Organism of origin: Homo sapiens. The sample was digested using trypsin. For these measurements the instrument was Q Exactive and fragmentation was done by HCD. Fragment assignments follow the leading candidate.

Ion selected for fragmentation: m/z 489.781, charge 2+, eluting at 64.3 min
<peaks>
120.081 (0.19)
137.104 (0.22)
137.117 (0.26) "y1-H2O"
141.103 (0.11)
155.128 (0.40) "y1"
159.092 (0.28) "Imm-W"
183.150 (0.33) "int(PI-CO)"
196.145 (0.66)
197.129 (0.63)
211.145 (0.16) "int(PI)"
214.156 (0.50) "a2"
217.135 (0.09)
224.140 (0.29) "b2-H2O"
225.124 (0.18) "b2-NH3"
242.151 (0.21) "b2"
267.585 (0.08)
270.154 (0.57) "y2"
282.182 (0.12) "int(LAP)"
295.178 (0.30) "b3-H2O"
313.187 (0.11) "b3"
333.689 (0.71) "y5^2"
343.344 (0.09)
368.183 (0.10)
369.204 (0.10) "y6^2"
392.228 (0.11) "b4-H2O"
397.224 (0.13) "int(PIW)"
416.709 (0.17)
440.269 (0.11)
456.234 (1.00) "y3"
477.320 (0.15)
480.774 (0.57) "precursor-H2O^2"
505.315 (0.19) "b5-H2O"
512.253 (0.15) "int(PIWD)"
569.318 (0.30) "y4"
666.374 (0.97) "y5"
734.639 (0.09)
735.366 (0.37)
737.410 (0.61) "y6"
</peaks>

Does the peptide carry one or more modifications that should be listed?
Yes, it is modified: a heavy SILAC label on K8.

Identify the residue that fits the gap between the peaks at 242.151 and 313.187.
The two peaks differ by 71.036; this matches alanine (A), residue mass 71.037.

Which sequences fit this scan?
1. QLAPIWDK(+8.01)	99%

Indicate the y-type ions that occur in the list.
y1, y2, y3, y4, y5 and y6.

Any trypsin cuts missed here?
The peptide contains none.

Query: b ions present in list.
b2 and b3.

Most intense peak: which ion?
That peak, m/z 456.234, is y3: the last 3 residues (WDK), charge 1+.